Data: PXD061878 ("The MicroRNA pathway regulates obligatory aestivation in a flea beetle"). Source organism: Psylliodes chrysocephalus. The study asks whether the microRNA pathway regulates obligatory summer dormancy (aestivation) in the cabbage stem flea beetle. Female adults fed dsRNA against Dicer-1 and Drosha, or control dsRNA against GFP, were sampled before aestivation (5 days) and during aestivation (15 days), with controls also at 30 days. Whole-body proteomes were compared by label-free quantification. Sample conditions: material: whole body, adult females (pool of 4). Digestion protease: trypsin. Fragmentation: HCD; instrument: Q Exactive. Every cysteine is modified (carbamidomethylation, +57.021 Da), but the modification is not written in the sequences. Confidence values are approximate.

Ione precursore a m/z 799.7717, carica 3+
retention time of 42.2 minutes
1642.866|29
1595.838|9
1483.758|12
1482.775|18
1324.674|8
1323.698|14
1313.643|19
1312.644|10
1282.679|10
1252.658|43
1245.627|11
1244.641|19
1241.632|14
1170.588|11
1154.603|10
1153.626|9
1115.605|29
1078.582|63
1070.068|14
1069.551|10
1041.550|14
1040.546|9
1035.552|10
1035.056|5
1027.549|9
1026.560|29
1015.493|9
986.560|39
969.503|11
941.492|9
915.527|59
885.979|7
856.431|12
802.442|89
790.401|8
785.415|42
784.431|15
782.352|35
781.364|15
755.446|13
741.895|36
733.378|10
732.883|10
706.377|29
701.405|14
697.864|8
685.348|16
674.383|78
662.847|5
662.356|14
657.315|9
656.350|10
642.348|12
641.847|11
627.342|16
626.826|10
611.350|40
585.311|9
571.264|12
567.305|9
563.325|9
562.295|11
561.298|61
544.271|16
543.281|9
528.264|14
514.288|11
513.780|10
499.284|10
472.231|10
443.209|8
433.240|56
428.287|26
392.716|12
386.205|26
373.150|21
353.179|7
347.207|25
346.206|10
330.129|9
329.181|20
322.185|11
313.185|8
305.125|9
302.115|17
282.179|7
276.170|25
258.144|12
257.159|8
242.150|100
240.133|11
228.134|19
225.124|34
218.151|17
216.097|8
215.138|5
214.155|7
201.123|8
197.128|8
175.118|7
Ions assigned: 218.15 y2 | 346.21 y3 | 433.24 y4 | 561.30 y5 | 674.38 y6 | 802.44 y7 | 915.53 y8 | 986.56 y9 | 1115.61 y10 | 1244.64 y11 | 1642.87 y15 | 885.98 y16 2+ | 1035.06 y19 2+ | 1078.58 y20 2+ | 242.15 b2 | 329.18 b3 | 386.21 b4 | 499.28 b5 | 627.34 b6 | 755.45 b7 | 1282.68 b12 | 641.85 b12 2+ | 706.38 b13 2+ | 1482.78 b14 | 741.90 b14 2+ | 1595.84 b15 | 1026.56 b19 2+ | 201.12 y2-NH3 | 543.28 y5-H2O | 544.27 y5-NH3 | 784.43 y7-H2O | 785.42 y7-NH3 | 392.72 y7-H2O 2+ | 941.49 y17-NH3 2+ | 1070.07 y20-NH3 2+ | 225.12 b2-NH3 | 697.86 b13-NH3 2+ | 732.88 b14-H2O 2+ | 733.38 b14-NH3 2+ | 214.16 a2 | 197.13 int. TL-H2O | 215.14 int. TL | 216.10 int. QS | 240.13 int. SGL-H2O | 257.16 int. QK | 258.14 int. SGL | 313.19 int. KPS | 330.13 int. EEA | 528.26 int. PSTLE | 642.35 b12 2+ isotope | 1035.55 y19 2+ isotope
Ranked matches: {"LQSGLQKPSTLEEAIQIQSQAK": 0.99}
Modified residues: none
Calculated mass: 2396.2911 Da
Explained intensity: 64%
Bonds covered: 16 of 21
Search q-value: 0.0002
Neutral mass: 2396.293 Da
Stretches of unproven order: L1-Q2, P8-L11, A21-K22